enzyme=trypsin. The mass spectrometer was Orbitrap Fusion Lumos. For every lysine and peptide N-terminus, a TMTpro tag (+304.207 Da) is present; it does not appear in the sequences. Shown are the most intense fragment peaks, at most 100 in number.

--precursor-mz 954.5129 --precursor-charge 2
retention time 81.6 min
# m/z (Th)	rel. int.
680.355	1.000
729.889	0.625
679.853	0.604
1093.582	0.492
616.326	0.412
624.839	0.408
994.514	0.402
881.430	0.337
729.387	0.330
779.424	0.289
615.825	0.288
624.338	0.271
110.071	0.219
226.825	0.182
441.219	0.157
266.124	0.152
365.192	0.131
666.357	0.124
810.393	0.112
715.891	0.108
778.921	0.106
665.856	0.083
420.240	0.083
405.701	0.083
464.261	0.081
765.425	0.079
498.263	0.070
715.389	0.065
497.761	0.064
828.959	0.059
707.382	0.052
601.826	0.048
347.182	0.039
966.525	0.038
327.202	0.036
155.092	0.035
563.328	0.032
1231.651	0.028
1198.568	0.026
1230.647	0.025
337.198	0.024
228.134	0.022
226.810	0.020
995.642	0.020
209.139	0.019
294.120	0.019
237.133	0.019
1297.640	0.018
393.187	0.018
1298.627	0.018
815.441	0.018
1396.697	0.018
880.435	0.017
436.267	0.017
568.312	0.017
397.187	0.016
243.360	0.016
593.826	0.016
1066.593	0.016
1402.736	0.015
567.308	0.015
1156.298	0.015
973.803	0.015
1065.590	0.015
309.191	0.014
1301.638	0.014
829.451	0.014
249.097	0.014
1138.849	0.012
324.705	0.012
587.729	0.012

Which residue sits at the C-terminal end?
Tyrosine, i.e. Y.

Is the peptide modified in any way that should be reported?
None to report.

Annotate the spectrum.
{"y7": 815.441, "b1": 420.240, "b2": 567.308, "b4": 810.393, "b5": 881.430, "b6": 994.514, "b7": 1093.582, "b8": 1230.647, "b8++": 615.825, "b9++": 679.853, "b10++": 729.387, "b11++": 778.921, "a6": 966.525, "a7": 1065.590, "int(QVV)": 327.202, "int(VHQ)": 365.192, "int(VHQV)": 464.261, "immonium H": 110.071, "b8++ isotope": 616.326, "b9++ isotope": 680.355, "a7 isotope": 1066.593, "b8 isotope": 1231.651}

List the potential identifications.
DFNEALVHQVVVAY, probability 99%

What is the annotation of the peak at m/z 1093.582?
At m/z 1093.582: b7, corresponding to the first 7 residues (DFNEALV), charge 1+.

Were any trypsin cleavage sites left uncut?
No.

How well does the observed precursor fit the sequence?
Error in ppm: -0.1 (calculated m/z 954.5130).